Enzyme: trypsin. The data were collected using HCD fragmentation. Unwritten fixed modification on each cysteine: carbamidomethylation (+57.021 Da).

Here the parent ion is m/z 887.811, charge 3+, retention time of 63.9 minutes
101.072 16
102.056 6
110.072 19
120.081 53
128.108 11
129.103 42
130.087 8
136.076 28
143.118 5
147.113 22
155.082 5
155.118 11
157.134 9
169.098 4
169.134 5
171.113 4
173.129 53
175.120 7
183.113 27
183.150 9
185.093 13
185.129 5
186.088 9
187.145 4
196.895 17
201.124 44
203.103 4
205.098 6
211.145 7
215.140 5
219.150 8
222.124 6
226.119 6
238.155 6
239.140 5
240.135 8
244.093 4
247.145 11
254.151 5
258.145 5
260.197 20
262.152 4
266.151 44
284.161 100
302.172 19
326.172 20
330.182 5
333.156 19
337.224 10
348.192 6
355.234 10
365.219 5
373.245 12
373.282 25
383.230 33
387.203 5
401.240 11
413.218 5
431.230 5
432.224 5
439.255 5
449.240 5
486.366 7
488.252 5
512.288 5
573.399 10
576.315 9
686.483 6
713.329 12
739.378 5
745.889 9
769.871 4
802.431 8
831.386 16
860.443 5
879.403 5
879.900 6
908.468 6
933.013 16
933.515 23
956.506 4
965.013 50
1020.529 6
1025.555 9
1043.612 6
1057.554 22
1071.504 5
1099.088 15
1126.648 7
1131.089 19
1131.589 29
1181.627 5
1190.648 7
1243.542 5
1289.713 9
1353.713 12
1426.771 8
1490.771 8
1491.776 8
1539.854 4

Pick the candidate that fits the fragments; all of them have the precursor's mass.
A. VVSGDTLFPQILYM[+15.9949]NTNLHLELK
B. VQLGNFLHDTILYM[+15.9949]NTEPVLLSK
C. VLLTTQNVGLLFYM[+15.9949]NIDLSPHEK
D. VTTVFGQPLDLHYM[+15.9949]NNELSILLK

Option D. The b and y ions that match come to 2 for A, 2 for B, 2 for C and 19 for D.

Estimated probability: 99%
Peaks accounted for:
147.113	y1
260.197	y2
373.282	y3
187.145	y3++
486.366	y4
573.399	y5
686.483	y6
1043.612	y9
1190.648	y10
1353.713	y11
1490.771	y12
745.889	y12++
802.431	y13++
965.013	y16++
1057.554	y18++
1131.089	y19++
201.124	b2
302.172	b3
401.240	b4
129.103	y1-H2O
130.087	y1-NH3
1126.648	y10-CH4SO
1289.713	y11-CH4SO
1426.771	y12-CH4SO
1539.854	y13-CH4SO
933.013	y16-CH4SO++
956.506	y16-NH3++
1020.529	y17-NH3++
1025.555	y18-CH4SO++
1099.088	y19-CH4SO++
183.113	b2-H2O
284.161	b3-H2O
383.230	b4-H2O
173.129	a2
373.245	a4
183.150	int. PL-CO
185.093	int. TT-H2O
186.088	int. GQ
203.103	int. TT
205.098	int. FG
211.145	int. PL
219.150	int. VF-CO
226.119	int. QP
244.093	int. NE
247.145	int. VF
326.172	int. PLD
330.182	int. TVF-H2O
333.156	int. FGQ
348.192	int. TVF
432.224	int. VFGQ
439.255	int. PLDL
449.240	int. TTVF
576.315	int. PLDLH
739.378	int. PLDLHY
101.072	imm. Q
102.056	imm. E
110.072	imm. H
120.081	imm. F
136.076	imm. Y
933.515	y16-CH4SO++ iso1
1131.589	y19++ iso1
1491.776	y12 iso1